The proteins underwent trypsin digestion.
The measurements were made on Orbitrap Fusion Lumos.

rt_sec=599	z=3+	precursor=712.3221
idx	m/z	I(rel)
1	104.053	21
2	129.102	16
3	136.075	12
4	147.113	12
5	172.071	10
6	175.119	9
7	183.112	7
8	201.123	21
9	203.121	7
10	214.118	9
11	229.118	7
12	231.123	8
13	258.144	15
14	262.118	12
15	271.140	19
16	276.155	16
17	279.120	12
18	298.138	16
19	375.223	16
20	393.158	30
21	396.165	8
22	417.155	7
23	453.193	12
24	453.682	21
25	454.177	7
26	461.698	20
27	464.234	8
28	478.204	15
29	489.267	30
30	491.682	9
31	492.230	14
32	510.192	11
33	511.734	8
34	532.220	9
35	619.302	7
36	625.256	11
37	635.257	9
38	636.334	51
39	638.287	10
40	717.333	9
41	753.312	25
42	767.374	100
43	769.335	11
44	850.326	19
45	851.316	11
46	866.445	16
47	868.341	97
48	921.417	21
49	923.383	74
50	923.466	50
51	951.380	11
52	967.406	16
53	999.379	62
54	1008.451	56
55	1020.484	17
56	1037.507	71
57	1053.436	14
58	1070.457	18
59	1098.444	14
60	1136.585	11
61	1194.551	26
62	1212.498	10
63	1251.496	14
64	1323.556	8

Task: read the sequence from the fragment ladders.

Precursor neutral mass is 2133.944 Da (m/z 712.3221, charge state 3+).

Reading from the C-terminal end, the y series starts at water plus a proton (19.018):
y1 147.113: +128.095 = K
y2 276.155: +129.042 = E
y3 375.223: +99.068 = V
y4 489.267: +114.044 = N
y5 636.334: +147.067 = F
y6 767.374: +131.040 = M
y7 866.445: +99.071 = V
y8 923.466: +57.021 = G
y9 1037.507: +114.041 = N
y10 1136.585: +99.078 = V
Gap from the last y ion to MH+: 998.37 = a gap, not read here

For the b series, read from the N-terminus and start from a proton (1.007):
b 625.256: +624.249 = a gap, not read here
b 753.312: +128.056 = Q
b 868.341: +115.029 = D
b 999.379: +131.038 = M
b 1098.444: +99.065 = V
b 1212.498: +114.054 = N

From these steps alone: {624.249}QDMVNGVMFNVEK.

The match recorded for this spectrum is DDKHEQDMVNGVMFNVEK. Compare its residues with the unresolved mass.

624.249 Da is DDKHE, whose residues add up to 624.250.
Total: 2133.946 Da calculated, 2133.944 Da from the precursor.

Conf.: confident, 99%
Peak identities: 104.053 Imm-M; 129.102 y1-H2O+; 147.113 y1+; 172.071 internal-NG; 201.123 internal-VE-CO; 214.118 internal-VN; 229.118 internal-VE; 258.144 y2-H2O+; 262.118 internal-FN; 271.140 internal-VNG; 276.155 y2+; 375.223 y3+; 393.158 internal-MFN; 478.204 b4-H2O+; 489.267 y4+; 491.682 b8-NH3++; 492.230 internal-VMFN; 510.192 internal-HEQD; 619.302 y5-NH3+; 625.256 b5+; 635.257 b11++; 636.334 y5+; 753.312 b6+; 767.374 y6+; 850.326 b7-H2O+; 851.316 b7-NH3+; 866.445 y7+; 868.341 b7+; 923.466 y8+; 999.379 b8+; 1020.484 y9-NH3+; 1037.507 y9+; 1070.457 a9+; 1098.444 b9+; 1136.585 y10+; 1212.498 b10+; 1251.496 b11-H2O+